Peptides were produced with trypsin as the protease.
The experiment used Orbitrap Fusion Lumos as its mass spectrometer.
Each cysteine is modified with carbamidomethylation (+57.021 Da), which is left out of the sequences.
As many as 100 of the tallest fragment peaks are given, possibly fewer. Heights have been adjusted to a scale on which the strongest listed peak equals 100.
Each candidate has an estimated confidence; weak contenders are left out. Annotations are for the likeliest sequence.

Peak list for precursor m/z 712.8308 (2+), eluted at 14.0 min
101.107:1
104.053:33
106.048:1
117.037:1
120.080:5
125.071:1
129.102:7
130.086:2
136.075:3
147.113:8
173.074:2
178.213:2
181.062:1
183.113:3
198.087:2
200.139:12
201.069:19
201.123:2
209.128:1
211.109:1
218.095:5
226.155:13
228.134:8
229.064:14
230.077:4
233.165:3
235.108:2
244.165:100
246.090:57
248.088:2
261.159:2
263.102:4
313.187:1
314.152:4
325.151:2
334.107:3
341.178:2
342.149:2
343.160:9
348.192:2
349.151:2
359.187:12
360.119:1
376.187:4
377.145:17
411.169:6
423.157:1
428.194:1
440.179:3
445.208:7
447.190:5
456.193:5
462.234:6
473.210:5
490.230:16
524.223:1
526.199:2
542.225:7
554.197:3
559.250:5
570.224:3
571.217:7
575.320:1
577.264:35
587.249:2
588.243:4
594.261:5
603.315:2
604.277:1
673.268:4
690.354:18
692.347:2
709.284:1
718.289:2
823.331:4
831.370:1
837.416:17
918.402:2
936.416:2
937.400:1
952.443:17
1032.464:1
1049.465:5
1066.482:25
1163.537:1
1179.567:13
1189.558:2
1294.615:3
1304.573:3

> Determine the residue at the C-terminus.
K, that is, lysine.

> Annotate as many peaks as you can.
147.113 = y1, 244.165 = y2, 490.230 = y4, 577.264 = y5, 690.354 = y6, 837.416 = y7, 952.443 = y8, 1179.567 = y10, 246.090 = b2, 588.243 = b5, 129.102 = y1-H2O, 130.086 = y1-NH3, 226.155 = y2-H2O, 341.178 = y3-H2O, 559.250 = y5-H2O, 1049.465 = y9-NH3, 229.064 = b2-NH3, 342.149 = b3-NH3, 456.193 = b4-NH3, 571.217 = b5-NH3, 718.289 = b6-NH3, 831.370 = b7-NH3, 918.402 = b8-NH3, 218.095 = a2, 183.113 = internal IS-H2O, 200.139 = internal NL-CO, 201.123 = internal IS, 228.134 = internal NL, 230.077 = internal ND, 233.165 = internal FI-CO, 235.108 = internal DF-CO, 261.159 = internal FI, 263.102 = internal DF, 334.107 = internal SMD, 343.160 = internal LND, 348.192 = internal FIS, 376.187 = internal DFI, 377.145 = internal NDF, 447.190 = internal ISMD, 101.107 = immonium K, 104.053 = immonium M, 120.080 = immonium F

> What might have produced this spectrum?
* MNLNDFISMDPK - firm

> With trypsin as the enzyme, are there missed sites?
Zero missed sites.

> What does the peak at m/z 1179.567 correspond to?
Peak m/z 1179.567 -> y10: the last 10 residues (LNDFISMDPK), charge 1+.